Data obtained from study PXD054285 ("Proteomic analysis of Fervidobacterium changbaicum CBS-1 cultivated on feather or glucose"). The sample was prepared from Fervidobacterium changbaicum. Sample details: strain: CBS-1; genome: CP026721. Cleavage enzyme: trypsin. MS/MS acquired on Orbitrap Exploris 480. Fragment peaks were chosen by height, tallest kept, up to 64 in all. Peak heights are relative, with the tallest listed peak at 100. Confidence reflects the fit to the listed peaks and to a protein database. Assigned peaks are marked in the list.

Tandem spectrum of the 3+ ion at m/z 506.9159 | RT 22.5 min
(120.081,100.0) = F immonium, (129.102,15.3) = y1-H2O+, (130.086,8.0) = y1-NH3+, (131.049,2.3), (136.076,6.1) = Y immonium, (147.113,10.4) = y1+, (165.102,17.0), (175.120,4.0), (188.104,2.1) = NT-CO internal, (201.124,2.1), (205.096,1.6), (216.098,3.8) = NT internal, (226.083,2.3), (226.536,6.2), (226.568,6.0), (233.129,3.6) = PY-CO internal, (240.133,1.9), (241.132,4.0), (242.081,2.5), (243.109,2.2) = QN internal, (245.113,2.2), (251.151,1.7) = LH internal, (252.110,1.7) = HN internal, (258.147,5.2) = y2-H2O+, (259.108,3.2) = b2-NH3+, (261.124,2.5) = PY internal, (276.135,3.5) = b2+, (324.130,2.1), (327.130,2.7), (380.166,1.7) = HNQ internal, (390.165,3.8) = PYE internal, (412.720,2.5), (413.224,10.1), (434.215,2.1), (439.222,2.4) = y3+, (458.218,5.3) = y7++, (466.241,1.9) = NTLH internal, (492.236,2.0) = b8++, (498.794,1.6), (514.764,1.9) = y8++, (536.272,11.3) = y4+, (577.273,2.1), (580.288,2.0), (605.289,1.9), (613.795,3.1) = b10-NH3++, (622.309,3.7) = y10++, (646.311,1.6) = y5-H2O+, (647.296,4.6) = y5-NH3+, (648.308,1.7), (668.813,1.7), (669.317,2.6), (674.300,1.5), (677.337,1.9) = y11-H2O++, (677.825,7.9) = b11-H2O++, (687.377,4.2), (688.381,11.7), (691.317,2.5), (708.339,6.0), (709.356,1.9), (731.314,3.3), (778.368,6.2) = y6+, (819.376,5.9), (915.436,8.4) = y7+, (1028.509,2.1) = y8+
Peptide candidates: {"FQNTLHNQPYEK": "high"}
PTMs: none
Molecular formula: C68H99N19O21
Calculated mass: 1517.7263 Da
Mass error: -0.3 ppm
Bonds covered: 7 of 11
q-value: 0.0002
Protein match: Phosphoesterase (CBS1_10060, A0ABX5QUK5)
Protein positions: 76-87
Neutral mass: 1517.726 Da
Order taken from the database: F1-Q2, N3-T4, N7-Q8, Y10-E11